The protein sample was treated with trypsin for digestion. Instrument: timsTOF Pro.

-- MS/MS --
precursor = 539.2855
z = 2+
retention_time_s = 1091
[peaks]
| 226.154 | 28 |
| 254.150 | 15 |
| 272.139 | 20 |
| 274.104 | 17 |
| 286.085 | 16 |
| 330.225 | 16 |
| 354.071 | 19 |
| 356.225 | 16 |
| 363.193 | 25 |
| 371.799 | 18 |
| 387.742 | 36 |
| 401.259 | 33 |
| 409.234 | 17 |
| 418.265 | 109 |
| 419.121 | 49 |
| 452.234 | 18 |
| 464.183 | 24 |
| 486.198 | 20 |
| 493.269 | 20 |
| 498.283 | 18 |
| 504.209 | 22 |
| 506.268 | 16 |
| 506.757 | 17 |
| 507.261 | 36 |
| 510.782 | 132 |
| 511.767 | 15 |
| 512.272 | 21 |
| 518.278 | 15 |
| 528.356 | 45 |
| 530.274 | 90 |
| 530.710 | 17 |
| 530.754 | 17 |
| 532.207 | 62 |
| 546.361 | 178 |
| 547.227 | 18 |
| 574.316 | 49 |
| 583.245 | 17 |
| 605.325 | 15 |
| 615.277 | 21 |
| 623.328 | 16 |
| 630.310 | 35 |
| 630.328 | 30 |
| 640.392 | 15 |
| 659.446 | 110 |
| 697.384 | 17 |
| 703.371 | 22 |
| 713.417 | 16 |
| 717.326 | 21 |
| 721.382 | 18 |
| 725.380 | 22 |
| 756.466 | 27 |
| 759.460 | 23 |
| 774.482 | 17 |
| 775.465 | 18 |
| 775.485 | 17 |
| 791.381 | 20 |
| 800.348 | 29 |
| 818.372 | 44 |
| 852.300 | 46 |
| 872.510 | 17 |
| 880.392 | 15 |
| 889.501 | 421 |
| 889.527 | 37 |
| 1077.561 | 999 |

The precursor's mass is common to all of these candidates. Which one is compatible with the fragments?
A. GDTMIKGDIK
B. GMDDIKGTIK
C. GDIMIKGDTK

Option B: GMDDIKGTIK.

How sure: 99%
What each peak is: b(3)-H2O (286.085), y(6)^2+ (330.225), y(7)^2+ (387.742), y(4) (418.265), b(4) (419.121), a(5) (504.209), y(9)^2+ (510.782), y(5)-H2O (528.356), prec-H2O^2+ (530.274), b(5) (532.207), y(5) (546.361), y(6) (659.446), b(7) (717.326), y(7)-H2O (756.466), y(7) (774.482), b(8) (818.372), y(8) (889.501), prec (1077.561)